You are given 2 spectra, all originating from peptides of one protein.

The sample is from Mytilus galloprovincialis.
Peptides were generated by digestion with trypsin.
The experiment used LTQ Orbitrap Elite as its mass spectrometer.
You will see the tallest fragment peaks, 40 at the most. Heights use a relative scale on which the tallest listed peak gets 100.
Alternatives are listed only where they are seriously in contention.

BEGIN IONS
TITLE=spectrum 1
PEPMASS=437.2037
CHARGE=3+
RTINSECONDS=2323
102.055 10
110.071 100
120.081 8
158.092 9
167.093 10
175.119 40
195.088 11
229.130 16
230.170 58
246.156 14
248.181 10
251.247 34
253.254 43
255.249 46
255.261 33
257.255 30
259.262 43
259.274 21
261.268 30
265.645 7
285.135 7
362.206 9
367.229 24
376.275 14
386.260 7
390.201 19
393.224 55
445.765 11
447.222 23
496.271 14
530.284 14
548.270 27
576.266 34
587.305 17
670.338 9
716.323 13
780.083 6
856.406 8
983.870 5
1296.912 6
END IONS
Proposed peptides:
  [TMT6plex]-C[Carbamidomethyl]GEM[Oxidation]GHFAR - firm
Annotation: 102.06: imm. E; 110.07: imm. H; 120.08: imm. F; 158.09: y1-NH3; 167.09: internal GH-CO; 175.12: y1; 195.09: internal GH; 229.13: y2-NH3; 230.17: tag ion; 246.16: y2; 265.65: y4(2+); 285.14: internal HF; 362.21: a1; 390.20: b1; 393.22: y3; 447.22: b2; 530.28: y4; 548.27: a3; 576.27: b3; 587.31: y5; 670.34: y6-CH4SO; 716.32: b5-CH4SO; 856.41: y8-CH4SO

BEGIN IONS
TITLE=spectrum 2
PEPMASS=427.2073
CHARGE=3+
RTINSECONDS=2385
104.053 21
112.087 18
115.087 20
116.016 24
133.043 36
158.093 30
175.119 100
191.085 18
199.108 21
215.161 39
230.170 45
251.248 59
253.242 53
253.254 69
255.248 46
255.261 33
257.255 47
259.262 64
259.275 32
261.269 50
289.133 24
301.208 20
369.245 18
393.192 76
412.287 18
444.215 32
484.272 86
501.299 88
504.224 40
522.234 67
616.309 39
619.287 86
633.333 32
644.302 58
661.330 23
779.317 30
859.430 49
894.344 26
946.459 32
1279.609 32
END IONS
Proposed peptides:
  [TMT6plex]-RDC[Carbamidomethyl]PESMR - firm
Annotation: 104.05: imm. M; 112.09: imm. R-NH3; 133.04: imm. C(cam); 158.09: y1-NH3; 175.12: y1; 230.17: tag ion; 289.13: y2-NH3; 393.19: y3; 444.22: b5(2+); 484.27: b2-NH3; 501.30: b2; 504.22: y4-H2O; 522.23: y4; 619.29: y5; 633.33: a3; 644.30: b3-NH3; 661.33: b3; 779.32: y6; 894.34: y7; 1279.61: prec

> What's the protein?
Cellular nucleic acid-binding protein (MGAL_10B003447, A0A8B6EM47).

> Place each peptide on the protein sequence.
RDCPESMR (105-112), CGEMGHFAR (194-202).

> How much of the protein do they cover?
Out of 234 residues, 17; that is 7%.